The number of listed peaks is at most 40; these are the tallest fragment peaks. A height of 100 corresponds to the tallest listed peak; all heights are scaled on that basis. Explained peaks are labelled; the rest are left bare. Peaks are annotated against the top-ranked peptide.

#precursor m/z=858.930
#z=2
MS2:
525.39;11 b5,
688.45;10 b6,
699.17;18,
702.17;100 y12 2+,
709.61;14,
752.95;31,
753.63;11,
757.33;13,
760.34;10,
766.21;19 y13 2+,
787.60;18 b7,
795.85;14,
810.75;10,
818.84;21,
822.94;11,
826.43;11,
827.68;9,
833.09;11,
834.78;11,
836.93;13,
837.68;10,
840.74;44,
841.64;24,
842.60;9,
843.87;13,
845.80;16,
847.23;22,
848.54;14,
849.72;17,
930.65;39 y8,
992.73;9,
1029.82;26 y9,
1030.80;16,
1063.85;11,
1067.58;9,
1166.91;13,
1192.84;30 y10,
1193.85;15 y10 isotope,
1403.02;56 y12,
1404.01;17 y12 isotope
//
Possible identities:
#1 DAQPIYVNENLGLDR | fairly confident
Molecular formula: C74H117N21O26 | Calculated monoisotopic mass: 1715.8479 Da | Share of listed intensity explained: 44% | Bonds covered: 5 of 14 | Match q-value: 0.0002 | Protein match: PSP proline-rich domain-containing protein (SELMODRAFT_232603, D8RXJ6) | Residues: 221-235

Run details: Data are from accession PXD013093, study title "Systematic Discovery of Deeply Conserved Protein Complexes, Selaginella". Taxon: Selaginella moellendorffii. Recorded for this sample: run type: fraction series; material: green tissue; extract: native protein extract, size exclusion chromatography; fraction: SEC fraction 04. Digestion was done with trypsin. Instrument: Orbitrap Fusion Lumos. The fragment scans are low resolution (about ±0.5 m/z).